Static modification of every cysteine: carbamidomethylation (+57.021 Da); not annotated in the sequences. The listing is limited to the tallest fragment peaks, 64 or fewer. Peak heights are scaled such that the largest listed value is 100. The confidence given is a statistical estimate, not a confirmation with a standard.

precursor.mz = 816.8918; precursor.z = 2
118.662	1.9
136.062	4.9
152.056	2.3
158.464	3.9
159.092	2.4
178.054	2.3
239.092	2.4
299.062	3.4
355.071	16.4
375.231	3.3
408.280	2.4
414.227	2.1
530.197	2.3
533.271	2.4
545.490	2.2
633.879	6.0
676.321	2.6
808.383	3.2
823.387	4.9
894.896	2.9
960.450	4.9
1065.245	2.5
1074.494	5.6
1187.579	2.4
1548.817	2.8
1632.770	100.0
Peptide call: ASTWLNHFDADSLR 0.90
Modifications: none | Precursor mass error: -0.1 ppm | Intensity explained: 67% | Backbone bonds with an ion: 6 of 13 | Protein match: Methionine--tRNA ligase (metG, Q8X7E7) | Protein's organism: Escherichia coli | Order not fixed by the main ion series: A1-W4, D9-D11, S12-R14
Matched peaks: imm W = 159.092, y(3)+ = 375.231, y(6)+ = 676.321, precursor-NH3++ = 808.383, y(7)+ = 823.387, y(8)+ = 960.450, y(9)+ = 1074.494, y(10)+ = 1187.579, precursor+ = 1632.770

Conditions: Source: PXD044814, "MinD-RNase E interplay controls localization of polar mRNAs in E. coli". The sample derives from Escherichia coli. Sample details: strain: chi1488 (minicell-producing); material: minicells (cell poles); extract: anti-GFP pull-down of MS2-GFP-bound RNA, on-bead tryptic digest. Digest: trypsin. Data were collected on Q Exactive Plus. Multiply charged fragments may be listed at their singly charged m/z, since the data were charge-deconvoluted.